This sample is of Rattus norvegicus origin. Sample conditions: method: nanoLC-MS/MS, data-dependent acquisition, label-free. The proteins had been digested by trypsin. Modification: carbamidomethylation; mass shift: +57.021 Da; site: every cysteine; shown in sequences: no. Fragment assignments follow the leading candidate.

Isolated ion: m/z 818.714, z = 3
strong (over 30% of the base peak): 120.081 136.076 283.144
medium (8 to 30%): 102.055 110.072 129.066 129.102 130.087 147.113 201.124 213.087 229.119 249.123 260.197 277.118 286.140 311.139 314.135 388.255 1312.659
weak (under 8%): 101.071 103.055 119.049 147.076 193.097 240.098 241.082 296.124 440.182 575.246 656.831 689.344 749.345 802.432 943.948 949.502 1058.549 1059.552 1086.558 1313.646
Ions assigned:
m/z 101.071: imm. Q
m/z 102.055: imm. E
m/z 110.072: imm. H
m/z 120.081: imm. F
m/z 129.066: internal-GA
m/z 129.102: y1-H2O
m/z 130.087: y1-NH3
m/z 136.076: imm. Y
m/z 147.113: y1
m/z 201.124: internal-LD-CO
m/z 213.087: internal-PD
m/z 229.119: internal-LD
m/z 249.123: internal-TF
m/z 260.197: y2
m/z 277.118: internal-FE
m/z 283.144: a2
m/z 296.124: internal-PDT-H2O
m/z 311.139: b2
m/z 314.135: internal-PDT
m/z 388.255: y4
m/z 440.182: b3
m/z 575.246: internal-PDTFN
m/z 656.831: y12^2
m/z 689.344: y7
m/z 802.432: y8
m/z 943.948: y17^2
m/z 949.502: y9
m/z 1086.558: y10
m/z 1312.659: y12
Proposed peptides:
1. YFEQPDTFNPEHFLDAN(deam)GALK | 0.95
Molecular formula: C113H156N26O36; Calculated monoisotopic mass: 2453.1176 Da; Intensity explained: 88%; Bond coverage: 11 of 20; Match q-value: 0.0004; Observed mass: 2453.120 Da